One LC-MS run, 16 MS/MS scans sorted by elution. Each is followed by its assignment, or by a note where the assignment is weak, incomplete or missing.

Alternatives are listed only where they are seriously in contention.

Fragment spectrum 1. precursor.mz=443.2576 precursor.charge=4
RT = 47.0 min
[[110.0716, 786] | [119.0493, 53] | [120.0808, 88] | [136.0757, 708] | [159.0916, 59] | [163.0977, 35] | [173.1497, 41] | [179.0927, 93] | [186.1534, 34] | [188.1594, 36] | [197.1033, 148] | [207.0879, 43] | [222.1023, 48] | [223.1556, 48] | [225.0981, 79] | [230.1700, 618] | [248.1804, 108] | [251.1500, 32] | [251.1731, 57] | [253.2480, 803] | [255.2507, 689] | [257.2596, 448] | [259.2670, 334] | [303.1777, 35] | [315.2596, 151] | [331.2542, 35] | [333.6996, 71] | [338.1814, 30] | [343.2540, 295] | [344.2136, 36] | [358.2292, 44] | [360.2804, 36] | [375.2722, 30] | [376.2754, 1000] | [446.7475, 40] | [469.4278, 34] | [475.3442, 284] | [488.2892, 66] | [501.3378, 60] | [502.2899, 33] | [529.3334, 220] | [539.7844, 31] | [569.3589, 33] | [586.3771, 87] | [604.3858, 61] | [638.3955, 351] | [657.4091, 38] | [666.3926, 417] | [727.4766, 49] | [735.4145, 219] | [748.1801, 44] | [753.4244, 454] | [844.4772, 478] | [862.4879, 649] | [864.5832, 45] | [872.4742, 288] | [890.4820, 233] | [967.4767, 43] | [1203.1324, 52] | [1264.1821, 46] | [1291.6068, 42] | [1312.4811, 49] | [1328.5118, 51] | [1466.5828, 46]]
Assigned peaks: 376.2754 y1; 475.3442 y2; 604.3858 y3; 343.2540 b1; 529.3334 b2; 666.3926 b3; 333.6996 b3^2; 753.4244 b4; 890.4820 b5; 502.2899 b6^2; 586.3771 y3-18; 735.4145 b4-18; 872.4742 b5-18; 315.2596 a1; 501.3378 a2; 638.3955 a3; 862.4879 a5; 197.1033 HS-28 internal; 207.0879 HS-18 internal; 223.1556 HL-28 internal; 225.0981 HS internal; 251.1500 HL internal; 338.1814 SHL internal; 110.0716 H immonium; 136.0757 Y immonium; 159.0916 W immonium; 230.1700 cleaved tag
Plausible peptides:
- (+229.16)-LWHSHLYEVK(+229.16) (very strong, 99%)

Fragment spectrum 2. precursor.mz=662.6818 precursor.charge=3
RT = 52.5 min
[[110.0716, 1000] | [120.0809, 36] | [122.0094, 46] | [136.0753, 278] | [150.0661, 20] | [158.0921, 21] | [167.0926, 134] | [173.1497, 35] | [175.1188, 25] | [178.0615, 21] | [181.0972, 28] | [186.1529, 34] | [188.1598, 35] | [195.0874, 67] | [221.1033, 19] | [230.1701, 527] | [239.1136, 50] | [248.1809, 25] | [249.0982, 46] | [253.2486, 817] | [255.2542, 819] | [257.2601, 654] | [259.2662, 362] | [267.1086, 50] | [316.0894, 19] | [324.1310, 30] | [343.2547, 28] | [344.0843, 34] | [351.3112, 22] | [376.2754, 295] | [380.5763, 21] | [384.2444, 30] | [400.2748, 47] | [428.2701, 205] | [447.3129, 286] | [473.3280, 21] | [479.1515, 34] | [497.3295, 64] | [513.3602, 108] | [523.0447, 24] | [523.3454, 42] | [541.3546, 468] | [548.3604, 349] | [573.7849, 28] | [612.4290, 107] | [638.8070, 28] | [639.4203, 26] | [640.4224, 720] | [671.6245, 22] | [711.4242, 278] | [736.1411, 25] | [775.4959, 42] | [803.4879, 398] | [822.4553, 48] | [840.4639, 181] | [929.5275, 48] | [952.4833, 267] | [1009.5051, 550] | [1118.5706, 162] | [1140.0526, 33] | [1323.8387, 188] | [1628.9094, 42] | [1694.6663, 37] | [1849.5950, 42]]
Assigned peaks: 376.2754 y1; 447.3129 y2; 548.3604 y3; 711.4242 y4; 840.4639 y5; 428.2701 b2; 541.3546 b3; 640.4224 b4; 803.4879 b5; 952.4833 b6; 1009.5051 b7; 573.7849 b8^2; 822.4553 y5-18; 523.3454 b3-18; 400.2748 a2; 513.3602 a3; 612.4290 a4; 775.4959 a5; 167.0926 GH-28 internal; 195.0874 GH internal; 239.1136 HE-28 internal; 249.0982 HE-18 internal; 267.1086 HE internal; 324.1310 GHE internal; 344.0843 C[+45.9877]GH internal; 110.0716 H immonium; 136.0753 Y immonium; 230.1701 cleaved tag
Plausible peptides:
- [+229.1629]-PTLVYC[+45.9877]GHEYTAK[+229.1629] (strong, 90%)

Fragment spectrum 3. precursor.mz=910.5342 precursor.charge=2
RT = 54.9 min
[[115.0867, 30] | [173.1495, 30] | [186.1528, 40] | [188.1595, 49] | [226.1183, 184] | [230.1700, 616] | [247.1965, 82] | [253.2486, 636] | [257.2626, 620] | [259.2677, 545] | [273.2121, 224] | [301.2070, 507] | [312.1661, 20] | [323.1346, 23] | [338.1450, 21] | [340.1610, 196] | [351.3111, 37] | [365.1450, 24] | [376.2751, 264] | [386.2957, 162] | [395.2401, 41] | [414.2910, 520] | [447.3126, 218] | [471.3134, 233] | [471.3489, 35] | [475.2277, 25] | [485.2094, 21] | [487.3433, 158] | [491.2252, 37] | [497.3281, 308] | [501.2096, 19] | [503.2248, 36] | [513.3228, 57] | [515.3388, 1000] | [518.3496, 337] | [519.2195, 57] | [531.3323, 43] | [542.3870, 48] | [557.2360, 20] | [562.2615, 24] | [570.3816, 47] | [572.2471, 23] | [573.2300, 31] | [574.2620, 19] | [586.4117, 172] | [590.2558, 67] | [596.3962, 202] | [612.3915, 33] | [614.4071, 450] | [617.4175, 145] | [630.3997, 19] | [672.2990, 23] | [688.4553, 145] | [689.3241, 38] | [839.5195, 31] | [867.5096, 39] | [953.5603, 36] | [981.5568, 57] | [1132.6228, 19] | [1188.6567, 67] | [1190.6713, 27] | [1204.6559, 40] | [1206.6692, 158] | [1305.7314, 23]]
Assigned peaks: none made
Plausible peptides: no peptide assigned

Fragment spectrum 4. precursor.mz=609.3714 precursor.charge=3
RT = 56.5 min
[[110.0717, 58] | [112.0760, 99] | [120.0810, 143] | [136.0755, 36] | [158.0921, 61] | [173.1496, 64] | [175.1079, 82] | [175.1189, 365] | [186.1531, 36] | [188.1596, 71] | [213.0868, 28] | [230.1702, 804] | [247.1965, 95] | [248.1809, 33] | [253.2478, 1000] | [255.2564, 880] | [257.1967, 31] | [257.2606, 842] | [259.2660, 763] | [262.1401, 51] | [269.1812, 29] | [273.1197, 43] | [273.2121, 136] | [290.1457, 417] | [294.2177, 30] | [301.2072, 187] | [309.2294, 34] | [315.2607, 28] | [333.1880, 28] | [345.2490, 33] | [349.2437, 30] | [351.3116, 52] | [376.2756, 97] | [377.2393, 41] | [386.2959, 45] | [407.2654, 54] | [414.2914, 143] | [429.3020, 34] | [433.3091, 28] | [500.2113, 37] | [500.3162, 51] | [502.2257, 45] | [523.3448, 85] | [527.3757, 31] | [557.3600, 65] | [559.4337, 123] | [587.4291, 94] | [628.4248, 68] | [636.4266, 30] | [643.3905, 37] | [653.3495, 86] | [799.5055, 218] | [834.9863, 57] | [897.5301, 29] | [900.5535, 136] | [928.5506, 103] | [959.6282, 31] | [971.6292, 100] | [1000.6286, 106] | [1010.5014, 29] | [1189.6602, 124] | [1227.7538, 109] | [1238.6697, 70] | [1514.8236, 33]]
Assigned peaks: 376.2756 y1; 523.3448 y2; 636.4266 y3; 897.5301 y5; 1238.6697 y8; 587.4291 b1; 294.2177 b1^2; 799.5055 b3; 928.5506 b4; 1189.6602 b6; 559.4337 a1; 900.5535 a4; 120.0810 F immonium; 230.1702 cleaved tag
Plausible peptides:
- (+229.16)-K(+229.16)PDEFNIFK(+229.16) as its M+1 isotope (moderate, 65%)

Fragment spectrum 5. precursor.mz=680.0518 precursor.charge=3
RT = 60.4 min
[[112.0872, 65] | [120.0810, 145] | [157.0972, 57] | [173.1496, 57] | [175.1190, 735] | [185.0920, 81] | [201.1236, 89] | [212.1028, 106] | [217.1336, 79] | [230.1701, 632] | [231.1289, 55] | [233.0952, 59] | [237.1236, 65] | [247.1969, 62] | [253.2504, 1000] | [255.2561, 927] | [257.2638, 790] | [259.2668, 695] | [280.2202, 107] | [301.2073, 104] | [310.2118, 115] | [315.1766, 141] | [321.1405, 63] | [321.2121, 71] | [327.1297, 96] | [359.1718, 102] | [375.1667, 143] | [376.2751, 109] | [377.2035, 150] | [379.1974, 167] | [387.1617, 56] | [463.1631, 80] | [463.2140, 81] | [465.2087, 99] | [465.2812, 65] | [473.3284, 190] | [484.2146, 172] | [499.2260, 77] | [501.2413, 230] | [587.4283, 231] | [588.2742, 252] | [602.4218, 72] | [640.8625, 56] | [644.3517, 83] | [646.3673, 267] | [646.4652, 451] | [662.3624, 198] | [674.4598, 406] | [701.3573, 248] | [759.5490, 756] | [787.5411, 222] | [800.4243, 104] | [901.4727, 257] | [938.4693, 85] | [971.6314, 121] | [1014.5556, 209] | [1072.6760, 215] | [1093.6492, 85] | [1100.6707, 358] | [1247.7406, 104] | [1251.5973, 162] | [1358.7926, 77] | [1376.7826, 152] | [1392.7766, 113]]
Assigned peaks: 175.1190 y1; 662.3624 y5; 938.4693 y7; 1251.5973 y10; 587.4283 b1; 674.4598 b2; 787.5411 b3; 971.6314 b5; 1100.6707 b6; 1247.7406 b7; 1376.7826 b8; 646.4652 a2; 759.5490 a3; 1072.6760 a6; 375.1667 P(+15.99)FN internal; 112.0872 R-17 immonium; 120.0810 F immonium; 230.1701 cleaved tag
Plausible peptides:
- (+229.16)-K(+229.16)SLPSEFEP(+15.99)FNLR (moderate, 70%)

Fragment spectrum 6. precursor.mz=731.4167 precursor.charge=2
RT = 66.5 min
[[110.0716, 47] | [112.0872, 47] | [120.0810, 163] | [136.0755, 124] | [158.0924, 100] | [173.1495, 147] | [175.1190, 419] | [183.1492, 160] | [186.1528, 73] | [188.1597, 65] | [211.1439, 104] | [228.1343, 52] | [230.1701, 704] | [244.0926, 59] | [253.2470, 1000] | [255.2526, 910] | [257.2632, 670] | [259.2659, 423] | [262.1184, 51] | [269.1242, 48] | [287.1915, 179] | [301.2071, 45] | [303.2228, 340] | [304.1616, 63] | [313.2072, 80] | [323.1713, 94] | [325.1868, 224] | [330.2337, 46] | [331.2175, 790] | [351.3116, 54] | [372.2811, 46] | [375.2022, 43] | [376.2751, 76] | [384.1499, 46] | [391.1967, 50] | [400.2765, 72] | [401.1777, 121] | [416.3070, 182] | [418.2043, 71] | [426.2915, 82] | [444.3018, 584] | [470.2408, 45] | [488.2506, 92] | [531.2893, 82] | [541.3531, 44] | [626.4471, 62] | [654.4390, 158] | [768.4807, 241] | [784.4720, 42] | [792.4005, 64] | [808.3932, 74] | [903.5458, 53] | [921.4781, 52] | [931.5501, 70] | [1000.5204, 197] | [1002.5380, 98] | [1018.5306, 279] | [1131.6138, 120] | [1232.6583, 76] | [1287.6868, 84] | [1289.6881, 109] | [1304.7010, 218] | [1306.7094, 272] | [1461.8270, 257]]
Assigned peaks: none made
Plausible peptides: not identified

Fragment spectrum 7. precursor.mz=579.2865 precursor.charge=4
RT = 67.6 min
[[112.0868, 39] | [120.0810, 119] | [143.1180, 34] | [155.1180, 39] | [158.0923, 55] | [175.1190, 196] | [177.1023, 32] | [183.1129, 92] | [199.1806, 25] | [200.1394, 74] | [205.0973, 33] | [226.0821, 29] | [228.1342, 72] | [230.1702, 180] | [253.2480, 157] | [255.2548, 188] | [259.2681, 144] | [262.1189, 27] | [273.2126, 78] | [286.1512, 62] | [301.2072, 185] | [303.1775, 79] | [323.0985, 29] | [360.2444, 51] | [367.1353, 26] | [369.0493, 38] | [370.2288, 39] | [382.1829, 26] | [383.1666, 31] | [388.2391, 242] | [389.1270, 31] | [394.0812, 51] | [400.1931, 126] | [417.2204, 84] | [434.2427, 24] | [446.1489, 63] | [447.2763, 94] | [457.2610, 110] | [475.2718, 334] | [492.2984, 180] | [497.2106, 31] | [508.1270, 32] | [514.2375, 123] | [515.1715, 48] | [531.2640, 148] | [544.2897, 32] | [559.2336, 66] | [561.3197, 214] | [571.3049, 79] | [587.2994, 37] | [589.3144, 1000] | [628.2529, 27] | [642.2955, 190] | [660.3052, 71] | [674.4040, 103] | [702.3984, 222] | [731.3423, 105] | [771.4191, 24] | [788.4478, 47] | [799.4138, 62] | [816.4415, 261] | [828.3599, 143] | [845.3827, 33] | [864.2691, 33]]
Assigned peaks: 175.1190 y1; 303.1775 y2; 417.2204 y3; 702.3984 y6; 158.0923 y1-17; 286.1512 y2-17; 400.1931 y3-17; 112.0868 R-17 immonium; 230.1702 cleaved tag
Plausible peptides:
- [+229.1629]-VEGTNNVYALGDC[+45.9877]ATINQR as its M+1 isotope (weak, 60%)

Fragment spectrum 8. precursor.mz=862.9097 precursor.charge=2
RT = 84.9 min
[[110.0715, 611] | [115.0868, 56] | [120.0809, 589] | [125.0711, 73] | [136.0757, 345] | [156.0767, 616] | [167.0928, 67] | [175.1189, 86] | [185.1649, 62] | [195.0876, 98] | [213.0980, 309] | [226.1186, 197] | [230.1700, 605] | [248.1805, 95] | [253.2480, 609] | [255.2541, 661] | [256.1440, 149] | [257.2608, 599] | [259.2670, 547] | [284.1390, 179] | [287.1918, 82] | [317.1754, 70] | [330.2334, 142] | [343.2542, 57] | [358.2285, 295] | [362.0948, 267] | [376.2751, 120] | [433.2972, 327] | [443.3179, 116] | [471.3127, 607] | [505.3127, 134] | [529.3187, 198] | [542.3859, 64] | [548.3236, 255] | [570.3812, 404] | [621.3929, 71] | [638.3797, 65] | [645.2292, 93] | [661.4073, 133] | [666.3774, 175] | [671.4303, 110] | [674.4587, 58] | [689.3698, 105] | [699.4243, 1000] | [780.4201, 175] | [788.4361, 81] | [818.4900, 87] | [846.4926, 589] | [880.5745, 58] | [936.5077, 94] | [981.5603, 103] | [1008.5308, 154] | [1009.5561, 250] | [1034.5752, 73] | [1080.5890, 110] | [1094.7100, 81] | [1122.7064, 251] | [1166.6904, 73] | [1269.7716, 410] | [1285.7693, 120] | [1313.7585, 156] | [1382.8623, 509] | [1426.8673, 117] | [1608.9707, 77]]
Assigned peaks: 156.0767 y1; 213.0980 y2; 362.0948 y3; 645.2292 y5; 287.1918 b1; 358.2285 b2; 471.3127 b3; 570.3812 b4; 699.4243 b5; 846.4926 b6; 1009.5561 b7; 1080.5890 b8; 195.0876 y2-18; 330.2334 a2; 443.3179 a3; 542.3859 a4; 671.4303 a5; 981.5603 a7; 256.1440 PW-28 internal; 284.1390 PW internal; 110.0715 H immonium; 120.0809 F immonium; 136.0757 Y immonium; 230.1700 cleaved tag
Plausible peptides:
- [+229.1629]-GALVEFYAPWC[+45.9877]GH (strong, 90%)

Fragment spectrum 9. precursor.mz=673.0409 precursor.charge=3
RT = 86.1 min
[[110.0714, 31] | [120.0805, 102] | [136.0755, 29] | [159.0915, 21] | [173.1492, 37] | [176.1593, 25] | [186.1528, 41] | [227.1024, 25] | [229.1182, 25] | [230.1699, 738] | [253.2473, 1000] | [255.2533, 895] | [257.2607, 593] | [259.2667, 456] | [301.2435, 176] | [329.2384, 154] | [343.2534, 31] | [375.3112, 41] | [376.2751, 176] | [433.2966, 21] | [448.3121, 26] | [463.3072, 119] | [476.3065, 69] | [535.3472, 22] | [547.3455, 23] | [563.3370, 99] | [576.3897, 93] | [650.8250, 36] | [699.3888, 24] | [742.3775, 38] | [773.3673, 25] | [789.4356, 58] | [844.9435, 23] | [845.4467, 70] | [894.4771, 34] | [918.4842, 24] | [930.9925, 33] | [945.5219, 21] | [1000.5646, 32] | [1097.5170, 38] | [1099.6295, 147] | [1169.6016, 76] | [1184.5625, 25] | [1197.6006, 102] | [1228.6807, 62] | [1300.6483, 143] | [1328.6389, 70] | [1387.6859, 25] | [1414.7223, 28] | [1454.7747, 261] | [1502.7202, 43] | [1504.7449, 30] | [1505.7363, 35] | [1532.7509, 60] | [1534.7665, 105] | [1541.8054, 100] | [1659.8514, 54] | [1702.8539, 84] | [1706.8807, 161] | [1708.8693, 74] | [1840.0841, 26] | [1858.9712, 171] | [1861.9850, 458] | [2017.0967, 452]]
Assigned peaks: none made
Plausible peptides: no reliable match

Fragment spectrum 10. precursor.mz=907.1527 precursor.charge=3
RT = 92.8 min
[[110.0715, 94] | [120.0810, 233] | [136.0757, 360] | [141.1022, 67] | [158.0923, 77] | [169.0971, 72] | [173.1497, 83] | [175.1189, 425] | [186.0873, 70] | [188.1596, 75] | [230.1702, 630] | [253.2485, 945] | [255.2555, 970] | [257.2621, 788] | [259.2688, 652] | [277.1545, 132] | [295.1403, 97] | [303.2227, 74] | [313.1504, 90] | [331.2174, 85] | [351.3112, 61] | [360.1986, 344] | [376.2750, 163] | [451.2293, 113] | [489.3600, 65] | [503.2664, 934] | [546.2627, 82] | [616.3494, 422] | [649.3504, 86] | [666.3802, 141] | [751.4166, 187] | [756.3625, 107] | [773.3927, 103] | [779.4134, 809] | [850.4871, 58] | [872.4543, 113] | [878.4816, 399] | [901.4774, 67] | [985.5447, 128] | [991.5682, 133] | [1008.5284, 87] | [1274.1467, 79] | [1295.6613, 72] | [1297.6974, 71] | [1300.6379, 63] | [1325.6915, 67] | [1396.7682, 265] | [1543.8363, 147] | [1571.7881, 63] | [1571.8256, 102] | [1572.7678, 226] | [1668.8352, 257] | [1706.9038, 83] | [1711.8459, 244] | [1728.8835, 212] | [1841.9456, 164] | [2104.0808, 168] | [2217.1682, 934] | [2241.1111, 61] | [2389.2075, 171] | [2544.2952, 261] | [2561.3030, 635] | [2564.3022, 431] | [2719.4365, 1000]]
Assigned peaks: none made
Plausible peptides: unassigned

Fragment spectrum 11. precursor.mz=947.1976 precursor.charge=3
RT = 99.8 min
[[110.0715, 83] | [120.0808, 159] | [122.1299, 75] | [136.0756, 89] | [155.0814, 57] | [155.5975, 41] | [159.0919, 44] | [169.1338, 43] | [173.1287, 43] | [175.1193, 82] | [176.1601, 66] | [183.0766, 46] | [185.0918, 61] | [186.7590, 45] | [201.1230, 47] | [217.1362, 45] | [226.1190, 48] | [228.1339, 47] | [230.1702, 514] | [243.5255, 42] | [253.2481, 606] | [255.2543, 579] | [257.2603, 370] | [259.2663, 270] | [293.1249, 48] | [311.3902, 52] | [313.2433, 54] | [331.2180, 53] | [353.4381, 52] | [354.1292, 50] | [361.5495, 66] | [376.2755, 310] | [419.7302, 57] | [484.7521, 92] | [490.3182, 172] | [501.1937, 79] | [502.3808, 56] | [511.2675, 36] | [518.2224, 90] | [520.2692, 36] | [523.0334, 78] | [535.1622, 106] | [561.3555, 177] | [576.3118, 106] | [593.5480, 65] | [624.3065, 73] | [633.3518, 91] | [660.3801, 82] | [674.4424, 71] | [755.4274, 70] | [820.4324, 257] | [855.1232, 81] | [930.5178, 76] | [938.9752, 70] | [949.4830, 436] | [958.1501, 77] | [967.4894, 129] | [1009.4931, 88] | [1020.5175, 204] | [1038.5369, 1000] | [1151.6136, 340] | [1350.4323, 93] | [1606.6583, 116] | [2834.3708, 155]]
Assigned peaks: 376.2755 y1; 490.3182 y2; 561.3555 y3; 674.4424 y4; 967.4894 b7; 1038.5369 b8; 1151.6136 b9; 820.4324 b6-18; 949.4830 b7-18; 1020.5175 b8-18; 120.0808 F immonium; 230.1702 cleaved tag
Plausible peptides:
- (+229.16)-FTTTGTEALLMGVLVEGTNLANK(+229.16) as its M+1 isotope (strong, 85%)

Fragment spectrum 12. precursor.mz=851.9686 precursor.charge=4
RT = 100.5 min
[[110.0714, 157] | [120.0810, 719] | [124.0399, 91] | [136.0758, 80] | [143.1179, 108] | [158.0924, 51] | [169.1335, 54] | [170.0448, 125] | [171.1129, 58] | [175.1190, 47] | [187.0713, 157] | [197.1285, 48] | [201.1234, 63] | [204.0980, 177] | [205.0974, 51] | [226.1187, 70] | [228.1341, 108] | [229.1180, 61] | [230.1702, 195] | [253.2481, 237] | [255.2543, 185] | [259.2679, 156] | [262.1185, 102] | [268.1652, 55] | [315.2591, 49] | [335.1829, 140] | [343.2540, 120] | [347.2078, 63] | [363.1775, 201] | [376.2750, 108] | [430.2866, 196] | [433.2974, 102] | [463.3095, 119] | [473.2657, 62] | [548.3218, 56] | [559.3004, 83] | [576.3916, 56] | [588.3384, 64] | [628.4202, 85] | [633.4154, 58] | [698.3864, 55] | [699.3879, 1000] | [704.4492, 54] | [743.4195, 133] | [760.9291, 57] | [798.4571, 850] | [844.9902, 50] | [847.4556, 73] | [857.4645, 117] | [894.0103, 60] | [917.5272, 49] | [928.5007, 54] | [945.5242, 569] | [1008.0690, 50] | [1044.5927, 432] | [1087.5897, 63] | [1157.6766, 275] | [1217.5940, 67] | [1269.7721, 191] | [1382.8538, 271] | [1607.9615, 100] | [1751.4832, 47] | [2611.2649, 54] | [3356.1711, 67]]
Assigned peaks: 204.0980 y2; 343.2540 b1; 430.2866 b2; 699.3879 b5; 798.4571 b6; 945.5242 b7; 1044.5927 b8; 1157.6766 b9; 894.0103 b16^2; 187.0713 y2-17; 315.2591 a1; 917.5272 a7; 847.4556 prec-18^4; 143.1179 VA-28 internal; 169.1335 PV-28 internal; 171.1129 VA internal; 197.1285 PV internal; 201.1234 DL-28 internal; 205.0974 GF internal; 226.1187 PAG internal; 228.1341 IN internal; 229.1180 DL internal; 262.1185 GFG internal; 268.1652 PVA internal; 363.1775 PAGH internal; 559.3004 PAGHPV internal; 110.0714 H immonium; 120.0810 F immonium; 230.1702 cleaved tag
Plausible peptides:
- (+229.16)-LSPGDVFVIPAGHPVAINASSDLNLIGFGINA (strong, 90%)

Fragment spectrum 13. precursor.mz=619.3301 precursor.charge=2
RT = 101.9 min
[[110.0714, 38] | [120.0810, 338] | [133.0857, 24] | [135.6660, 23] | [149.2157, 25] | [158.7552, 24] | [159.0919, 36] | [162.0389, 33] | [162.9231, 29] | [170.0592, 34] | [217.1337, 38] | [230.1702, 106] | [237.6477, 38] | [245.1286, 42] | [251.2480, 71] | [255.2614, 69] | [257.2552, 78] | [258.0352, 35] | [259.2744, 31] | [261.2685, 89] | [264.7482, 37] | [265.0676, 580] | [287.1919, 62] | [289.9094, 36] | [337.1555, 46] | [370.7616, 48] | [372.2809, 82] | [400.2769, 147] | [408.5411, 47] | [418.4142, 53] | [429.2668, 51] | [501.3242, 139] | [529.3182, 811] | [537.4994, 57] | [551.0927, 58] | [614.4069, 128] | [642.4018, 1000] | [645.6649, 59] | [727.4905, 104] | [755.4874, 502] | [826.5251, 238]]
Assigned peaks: 265.0676 y2; 287.1919 b1; 400.2769 b2; 529.3182 b3; 642.4018 b4; 755.4874 b5; 826.5251 b6; 372.2809 a2; 501.3242 a3; 614.4069 a4; 727.4905 a5; 217.1337 FP-28 internal; 245.1286 FP internal; 120.0810 F immonium; 230.1702 cleaved tag
Plausible peptides:
- [+229.1629]-GLEILAFPC[+45.9877] (strong, 85%)

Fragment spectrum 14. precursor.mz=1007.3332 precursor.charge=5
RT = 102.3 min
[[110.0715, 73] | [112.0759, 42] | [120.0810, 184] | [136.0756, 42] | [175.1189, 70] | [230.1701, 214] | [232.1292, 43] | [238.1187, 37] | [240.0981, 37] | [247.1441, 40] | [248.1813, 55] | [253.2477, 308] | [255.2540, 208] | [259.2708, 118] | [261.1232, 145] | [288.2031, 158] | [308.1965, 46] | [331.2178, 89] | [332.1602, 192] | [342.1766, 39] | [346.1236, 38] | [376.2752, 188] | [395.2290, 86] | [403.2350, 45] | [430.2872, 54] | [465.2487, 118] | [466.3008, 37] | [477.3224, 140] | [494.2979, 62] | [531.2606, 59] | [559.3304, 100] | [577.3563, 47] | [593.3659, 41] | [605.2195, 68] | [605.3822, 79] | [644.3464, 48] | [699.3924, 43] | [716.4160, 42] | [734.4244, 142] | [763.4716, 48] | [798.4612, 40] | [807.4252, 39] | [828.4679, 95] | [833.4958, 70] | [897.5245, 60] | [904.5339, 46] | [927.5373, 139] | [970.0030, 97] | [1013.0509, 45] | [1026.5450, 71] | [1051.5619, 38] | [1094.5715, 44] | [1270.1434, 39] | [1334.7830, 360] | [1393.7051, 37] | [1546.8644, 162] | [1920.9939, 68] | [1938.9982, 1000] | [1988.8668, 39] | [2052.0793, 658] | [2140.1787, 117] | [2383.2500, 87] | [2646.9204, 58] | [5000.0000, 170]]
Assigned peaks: 376.2752 y1; 477.3224 y2; 605.3822 y3; 734.4244 y4; 833.4958 y5; 904.5339 y6; 2140.1787 y18; 331.2178 b1; 430.2872 b2; 577.3563 b3; 1334.7830 b9; 716.4160 b10^2; 1546.8644 b11; 1938.9982 b14; 970.0030 b14^2; 2052.0793 b15; 1026.5450 b15^2; 2383.2500 b18; 1013.0509 y17-18^2; 1920.9939 b14-18; 247.1441 VF internal; 261.1232 PY internal; 308.1965 IPP internal; 332.1602 PYA internal; 346.1236 SEE internal; 395.2290 PPLS internal; 494.2979 PPLSV internal; 593.3659 PPLSVV internal; 605.2195 PDYND internal; 120.0810 F immonium; 136.0756 Y immonium; 230.1701 cleaved tag
Plausible peptides:
- [+229.1629]-TVFGGQASK[+229.1629]PDYNDIPYAVFC[+45.9877]IPPLSVVGLSEEQAVEQTK[+229.1629] as its M+2 isotope (strong, 90%)

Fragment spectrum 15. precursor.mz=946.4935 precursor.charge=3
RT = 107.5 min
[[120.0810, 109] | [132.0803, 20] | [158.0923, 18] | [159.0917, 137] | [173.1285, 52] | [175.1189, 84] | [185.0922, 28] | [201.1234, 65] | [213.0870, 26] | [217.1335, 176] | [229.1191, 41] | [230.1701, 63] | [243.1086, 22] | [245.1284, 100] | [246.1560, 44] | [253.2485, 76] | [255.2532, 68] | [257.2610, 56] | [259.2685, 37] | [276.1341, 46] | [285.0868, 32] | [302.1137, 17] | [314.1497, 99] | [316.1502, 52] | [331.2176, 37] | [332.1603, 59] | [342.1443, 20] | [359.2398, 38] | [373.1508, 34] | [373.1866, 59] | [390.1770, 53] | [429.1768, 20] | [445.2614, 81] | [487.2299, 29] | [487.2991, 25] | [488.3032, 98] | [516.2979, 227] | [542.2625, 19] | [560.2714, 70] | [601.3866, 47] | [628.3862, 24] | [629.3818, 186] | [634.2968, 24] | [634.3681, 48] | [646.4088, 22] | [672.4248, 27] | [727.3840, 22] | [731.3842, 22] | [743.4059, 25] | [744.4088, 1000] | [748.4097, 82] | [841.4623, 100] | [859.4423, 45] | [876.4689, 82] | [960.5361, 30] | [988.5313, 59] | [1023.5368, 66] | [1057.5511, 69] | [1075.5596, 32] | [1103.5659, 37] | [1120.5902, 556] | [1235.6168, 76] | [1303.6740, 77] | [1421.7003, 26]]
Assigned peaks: 175.1189 y1; 246.1560 y2; 359.2398 y3; 487.2991 y4; 634.3681 y5; 748.4097 y6; 876.4689 y7; 1023.5368 y8; 1120.5902 y9; 1235.6168 y10; 1421.7003 y11; 331.2176 b1; 445.2614 b2; 516.2979 b3; 629.3818 b4; 744.4088 b5; 841.4623 b6; 988.5313 b7; 1075.5596 b8; 1303.6740 b10; 158.0923 y1-17; 731.3842 y6-17; 859.4423 y7-17; 1103.5659 y9-17; 727.3840 b5-17; 1057.5511 b8-18; 488.3032 a3; 601.3866 a4; 960.5361 a7; 173.1285 SL-28 internal; 185.0922 DP-28 internal; 201.1234 SL internal; 213.0870 DP internal; 217.1335 PF-28 internal; 229.1191 LD internal; 243.1086 QN internal; 245.1284 PF internal; 276.1341 FQ internal; 302.1137 WD internal; 314.1497 PFS-18 internal; 316.1502 SLD internal; 332.1603 PFS internal; 373.1866 PFQ internal; 390.1770 FQN internal; 487.2299 PFQN internal; 560.2714 PFSLD internal; 634.2968 PFQNF internal; 120.0810 F immonium; 159.0917 W immonium; 230.1701 cleaved tag
Plausible peptides:
- (+229.16)-TNALDPFSLDLWDPFQNFQLAR (moderate, 75%)

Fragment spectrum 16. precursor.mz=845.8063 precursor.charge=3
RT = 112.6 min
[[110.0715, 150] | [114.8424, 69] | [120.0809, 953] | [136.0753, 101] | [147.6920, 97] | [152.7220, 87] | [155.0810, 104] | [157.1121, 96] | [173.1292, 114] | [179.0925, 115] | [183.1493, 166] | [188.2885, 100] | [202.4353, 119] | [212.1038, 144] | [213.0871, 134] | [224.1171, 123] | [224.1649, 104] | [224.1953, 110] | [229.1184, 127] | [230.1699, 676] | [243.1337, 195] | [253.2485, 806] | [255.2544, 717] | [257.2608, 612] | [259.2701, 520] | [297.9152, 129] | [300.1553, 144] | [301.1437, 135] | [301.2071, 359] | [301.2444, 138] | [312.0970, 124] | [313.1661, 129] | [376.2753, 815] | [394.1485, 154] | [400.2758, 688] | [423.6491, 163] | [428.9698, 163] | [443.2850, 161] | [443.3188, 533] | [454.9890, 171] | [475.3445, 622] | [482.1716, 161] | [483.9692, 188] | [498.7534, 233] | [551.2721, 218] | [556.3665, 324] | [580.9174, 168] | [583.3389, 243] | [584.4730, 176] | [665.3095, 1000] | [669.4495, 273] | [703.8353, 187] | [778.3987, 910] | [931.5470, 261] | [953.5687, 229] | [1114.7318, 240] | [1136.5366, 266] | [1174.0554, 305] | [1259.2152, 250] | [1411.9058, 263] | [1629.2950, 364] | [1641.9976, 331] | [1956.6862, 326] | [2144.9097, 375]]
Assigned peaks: 376.2753 y1; 475.3445 y2; 301.2071 b1; 400.2758 b2; 551.2721 b3; 665.3095 b4; 778.3987 b5; 300.1553 LEG internal; 120.0809 F immonium; 230.1699 cleaved tag
Plausible peptides:
- [+229.1629]-AVC[+47.9847]NLFALEGATVVFTFVK[+229.1629] (weak, 40%)

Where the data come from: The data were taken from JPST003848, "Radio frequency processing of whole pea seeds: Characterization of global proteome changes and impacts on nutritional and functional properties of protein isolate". The origin of the sample is Lathyrus oleraceus subsp. oleraceus. Conditions of this sample: material: seed protein isolate. Digest: trypsin. The measurements were made on Q Exactive.